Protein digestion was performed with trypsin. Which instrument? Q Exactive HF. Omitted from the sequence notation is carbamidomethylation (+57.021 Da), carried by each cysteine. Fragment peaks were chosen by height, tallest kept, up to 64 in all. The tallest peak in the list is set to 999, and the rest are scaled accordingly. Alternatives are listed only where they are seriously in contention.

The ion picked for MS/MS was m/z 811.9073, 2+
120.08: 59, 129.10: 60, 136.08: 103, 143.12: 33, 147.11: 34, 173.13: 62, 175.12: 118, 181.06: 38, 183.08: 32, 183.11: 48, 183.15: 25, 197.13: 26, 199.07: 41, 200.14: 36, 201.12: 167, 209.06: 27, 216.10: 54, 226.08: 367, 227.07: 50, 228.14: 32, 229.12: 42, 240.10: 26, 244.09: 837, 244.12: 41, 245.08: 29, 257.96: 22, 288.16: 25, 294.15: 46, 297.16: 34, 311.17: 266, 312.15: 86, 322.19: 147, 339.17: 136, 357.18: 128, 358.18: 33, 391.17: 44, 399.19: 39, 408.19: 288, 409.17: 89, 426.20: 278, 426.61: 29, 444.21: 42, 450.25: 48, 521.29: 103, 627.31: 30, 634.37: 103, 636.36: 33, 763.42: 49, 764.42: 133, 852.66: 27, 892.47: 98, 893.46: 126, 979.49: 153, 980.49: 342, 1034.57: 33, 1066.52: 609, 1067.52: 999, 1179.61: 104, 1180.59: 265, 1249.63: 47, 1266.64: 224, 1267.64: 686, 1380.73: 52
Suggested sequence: ENISISSEQ(deam)LAQFR
Estimated probability: 0.99
PTMs: deamidation on Q9
Formula: C69H111N19O26
Backbone bonds with an ion: 12 of 13
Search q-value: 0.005
Residues whose order the peaks leave open: E1-N2
Annotation:
| m/z | ion |
|---|---|
| 244.09 | b2 |
| 1066.52 | y9 |
| 226.08 | b2-H2O |
| 426.20 | b4-H2O |
| 1266.64 | y11 |
| 201.12 | int IS |
| 979.49 | y8 |
| 322.19 | y2 |
| 339.17 | b3-H2O |
| 357.18 | b3 |
| 175.12 | y1 |
| 1179.61 | y10 |
| 521.29 | y4 |
| 634.37 | y5 |
| 892.47 | y7 |
| 173.13 | int IS-CO |
| 120.08 | Imm-F |
| 216.10 | a2 |
| 227.07 | b2-NH3 |
| 763.42 | y6 |
| 183.11 | int IS-H2O |
| 450.25 | y3 |
| 1249.63 | y11-NH3 |
| 444.21 | b4 |
| 200.14 | int NI-CO |
| 228.14 | int NI |
| 627.31 | b6-NH3 |
| 288.16 | int SIS |